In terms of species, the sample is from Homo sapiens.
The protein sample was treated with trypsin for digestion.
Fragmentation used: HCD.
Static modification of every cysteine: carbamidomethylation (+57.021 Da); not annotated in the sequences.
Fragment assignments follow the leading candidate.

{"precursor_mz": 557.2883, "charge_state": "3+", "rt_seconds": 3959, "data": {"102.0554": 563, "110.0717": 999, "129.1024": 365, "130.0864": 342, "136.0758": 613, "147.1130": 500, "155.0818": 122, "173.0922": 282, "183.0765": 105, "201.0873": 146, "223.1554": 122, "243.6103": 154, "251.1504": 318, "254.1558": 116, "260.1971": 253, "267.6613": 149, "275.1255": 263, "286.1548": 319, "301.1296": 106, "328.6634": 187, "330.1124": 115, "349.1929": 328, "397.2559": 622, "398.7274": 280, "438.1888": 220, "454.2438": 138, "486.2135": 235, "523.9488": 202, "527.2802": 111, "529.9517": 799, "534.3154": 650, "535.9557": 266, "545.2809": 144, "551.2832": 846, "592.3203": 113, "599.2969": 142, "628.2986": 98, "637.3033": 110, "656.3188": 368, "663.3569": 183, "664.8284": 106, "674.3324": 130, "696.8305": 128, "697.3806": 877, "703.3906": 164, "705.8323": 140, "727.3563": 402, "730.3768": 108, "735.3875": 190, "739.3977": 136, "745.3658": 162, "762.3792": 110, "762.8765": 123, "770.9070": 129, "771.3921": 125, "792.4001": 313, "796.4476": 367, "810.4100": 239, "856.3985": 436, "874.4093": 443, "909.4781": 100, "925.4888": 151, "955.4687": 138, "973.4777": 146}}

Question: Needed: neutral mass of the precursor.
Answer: In daltons, 1668.843, from (m/z − 1.00728) × 3.

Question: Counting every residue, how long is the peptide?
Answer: It has 14 residues.

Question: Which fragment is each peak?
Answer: 102.0554 a1+, 110.0717 immonium H, 129.1024 y1-H2O+, 130.0864 y1-NH3+, 136.0758 immonium Y, 147.1130 y1+, 173.0922 a2+, 183.0765 b2-H2O+, 201.0873 b2+, 223.1554 int. HL-CO, 243.6103 b4-H2O++, 251.1504 int. HL, 260.1971 y2+, 267.6613 y4++, 275.1255 int. HH, 301.1296 int. YH, 328.6634 b6-H2O++, 330.1124 b3-H2O+, 349.1929 y5++, 397.2559 y3+, 398.7274 y6++, 438.1888 int. YHH, 454.2438 y7-H2O++, 486.2135 b4-H2O+, 527.2802 y9++, 534.3154 y4+, 535.9557 prec-CH4SO+++, 551.2832 prec-H2O+++, 599.2969 b5-H2O+, 628.2986 b11-H2O++, 637.3033 b11++, 656.3188 b6-H2O+, 674.3324 b6+, 696.8305 b12-H2O++, 697.3806 y5+, 703.3906 y12-CH4SO++, 705.8323 b12++, 727.3563 b7-H2O+, 735.3875 y12++, 745.3658 b7+, 762.3792 b13++, 762.8765 b13++ isotope, 770.9070 y13++, 796.4476 y6+, 810.4100 b8-CH4SO+, 856.3985 b8-H2O+, 874.4093 b8+, 909.4781 b9-CH4SO+, 925.4888 y7+, 955.4687 b9-H2O+, 973.4777 b9+

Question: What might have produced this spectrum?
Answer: EAM[+15.9949]RIGAEVYHHLK
Confidence: secure, 99%

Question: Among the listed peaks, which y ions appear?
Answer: y1, y2, y3, y4, y5, y6, y7, y9, y12 and y13.

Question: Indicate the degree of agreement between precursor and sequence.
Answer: Compared with the calculated m/z (557.2875), the error amounts to +1.5 ppm.

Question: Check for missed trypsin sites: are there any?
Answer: The enzyme failed to cut after R4, giving a count of 1.